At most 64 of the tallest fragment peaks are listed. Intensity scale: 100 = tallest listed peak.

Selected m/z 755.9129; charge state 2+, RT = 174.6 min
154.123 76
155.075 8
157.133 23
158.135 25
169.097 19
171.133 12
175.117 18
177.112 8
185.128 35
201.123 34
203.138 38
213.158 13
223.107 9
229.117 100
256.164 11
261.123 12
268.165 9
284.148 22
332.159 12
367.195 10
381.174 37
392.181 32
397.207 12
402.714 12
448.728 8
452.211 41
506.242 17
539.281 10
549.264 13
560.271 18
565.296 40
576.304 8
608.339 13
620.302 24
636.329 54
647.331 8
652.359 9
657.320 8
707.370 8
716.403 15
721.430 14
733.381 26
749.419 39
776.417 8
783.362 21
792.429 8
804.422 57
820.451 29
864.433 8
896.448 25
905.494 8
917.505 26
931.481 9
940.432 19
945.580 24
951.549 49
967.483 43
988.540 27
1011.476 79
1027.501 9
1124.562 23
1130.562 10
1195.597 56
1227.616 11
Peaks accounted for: 203.138 y2; 951.549 y10; 229.117 b2; 392.181 b3; 560.271 b5; 657.320 b6; 940.432 b9; 1011.476 b10; 1124.562 b11; 1195.597 b12; 185.128 y2-H2O; 201.123 a2; 256.164 int ALA; 332.159 int YPA; 381.174 int PPGE; 452.211 int PPGEA; 539.281 int PGEALA; 549.264 int PAPPGE; 565.296 int PPGEAL
Peptide call: VEYPAPPGEALALAL
Confidence in the match: confident
Elemental formula: C71H111N15O21
Precursor error: +2.2 ppm
Matched intensity: 44%
Bond coverage: 9 of 14
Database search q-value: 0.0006

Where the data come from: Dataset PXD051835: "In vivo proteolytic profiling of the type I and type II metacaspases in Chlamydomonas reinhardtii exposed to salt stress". Source organism: Chlamydomonas reinhardtii. The study maps in vivo protease substrates of the two metacaspases (type I and type II) of the green alga Chlamydomonas reinhardtii under standard conditions and salt stress. Wild type and each metacaspase mutant were differentially labelled at protein N-termini, mixed 1:1, and N-terminal peptides enriched, giving four mixed samples (two mutants by two conditions). The enzyme used for digestion was trypsin. The instrument in this experiment was Q Exactive HF.